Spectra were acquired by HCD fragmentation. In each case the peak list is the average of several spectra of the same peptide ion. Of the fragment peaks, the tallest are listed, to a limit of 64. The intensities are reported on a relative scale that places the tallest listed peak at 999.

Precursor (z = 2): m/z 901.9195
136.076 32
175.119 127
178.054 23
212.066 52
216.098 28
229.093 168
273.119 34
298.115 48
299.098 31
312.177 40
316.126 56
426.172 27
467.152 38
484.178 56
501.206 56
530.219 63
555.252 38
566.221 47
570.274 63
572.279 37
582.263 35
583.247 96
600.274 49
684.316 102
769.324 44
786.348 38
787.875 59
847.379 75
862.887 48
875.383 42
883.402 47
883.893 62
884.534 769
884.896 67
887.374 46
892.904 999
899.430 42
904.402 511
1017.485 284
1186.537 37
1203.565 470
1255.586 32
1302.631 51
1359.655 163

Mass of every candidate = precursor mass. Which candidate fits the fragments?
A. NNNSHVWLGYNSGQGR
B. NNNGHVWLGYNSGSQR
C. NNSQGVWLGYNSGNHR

The peptide is NNSQGVWLGYNSGNHR (C).

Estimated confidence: secure, 99%
Ion assignments:
- 175.119: y1
- 312.177: y2
- 570.274: y5
- 684.316: y6
- 847.379: y7
- 904.402: y8
- 1017.485: y9
- 1203.565: y10
- 1302.631: y11
- 1359.655: y12
- 787.875: y14++
- 229.093: b2
- 316.126: b3
- 501.206: b5
- 600.274: b6
- 786.348: b7
- 899.430: b8
- 887.374: y8-NH3
- 1186.537: y10-NH3
- 212.066: b2-NH3
- 298.115: b3-H2O
- 299.098: b3-NH3
- 426.172: b4-H2O
- 484.178: b5-NH3
- 582.263: b6-H2O
- 583.247: b6-NH3
- 769.324: b7-NH3
- 572.279: a6
- 216.098: int SQ
- 273.119: int SQG
- 136.076: imm Y